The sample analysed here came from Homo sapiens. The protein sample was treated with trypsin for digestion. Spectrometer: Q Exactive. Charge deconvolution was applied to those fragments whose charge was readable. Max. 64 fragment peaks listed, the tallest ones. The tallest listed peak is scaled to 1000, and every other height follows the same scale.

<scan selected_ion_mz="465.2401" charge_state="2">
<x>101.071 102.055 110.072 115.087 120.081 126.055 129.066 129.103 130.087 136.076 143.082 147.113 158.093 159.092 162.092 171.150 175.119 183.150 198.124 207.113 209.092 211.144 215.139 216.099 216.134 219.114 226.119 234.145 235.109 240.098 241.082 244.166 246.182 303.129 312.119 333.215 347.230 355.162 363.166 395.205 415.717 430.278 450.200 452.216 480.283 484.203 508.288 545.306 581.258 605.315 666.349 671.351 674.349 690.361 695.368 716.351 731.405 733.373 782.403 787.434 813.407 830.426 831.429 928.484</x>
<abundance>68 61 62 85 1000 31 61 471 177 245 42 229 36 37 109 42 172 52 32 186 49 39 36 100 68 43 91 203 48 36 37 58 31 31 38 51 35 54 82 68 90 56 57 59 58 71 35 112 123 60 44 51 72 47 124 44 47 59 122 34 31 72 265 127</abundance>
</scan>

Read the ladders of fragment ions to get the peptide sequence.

Precursor record: m/z 465.2401 | charge 2+ | neutral mass 928.466 Da.

y ions, from the C-terminus, starting at water plus a proton (19.018):
y1 147.113: +128.095 = K
y2 234.145: +87.032 = S
y3 333.215: +99.070 = V
y4 480.283: +147.068 = F
y6 695.368: +215.085 = a gap, perhaps N + T, or Q + S
y7 782.403: +87.035 = S
From the last y ion to the intact peptide (MH+): 147.07 = F

b series, N-terminal residue first, counted from a proton (1.007):
b2 235.109: +234.102 = a gap, perhaps A + Y, or F + S, or H + P
b4 450.200: +215.091 = a gap, perhaps N + T, or Q + S

The steps fix FS<gap 215.091>FVSK, where a mass stands for residues that they leave open.

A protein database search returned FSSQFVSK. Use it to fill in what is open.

215.091 Da is SQ, whose residues add up to 215.091.
Calculated mass 928.465 Da; observed 928.466 Da.

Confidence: 99%
Assignments: y1 147.11, y2 234.15, y3 333.22, y4 480.28, y6 695.37, y7 782.40, b2 235.11, b4 450.20, y1-H2O 129.10, y1-NH3 130.09, y2-H2O 216.13, a2 207.11, int SSQ 303.13, int SQF 363.17, imm. Q 101.07, imm. F 120.08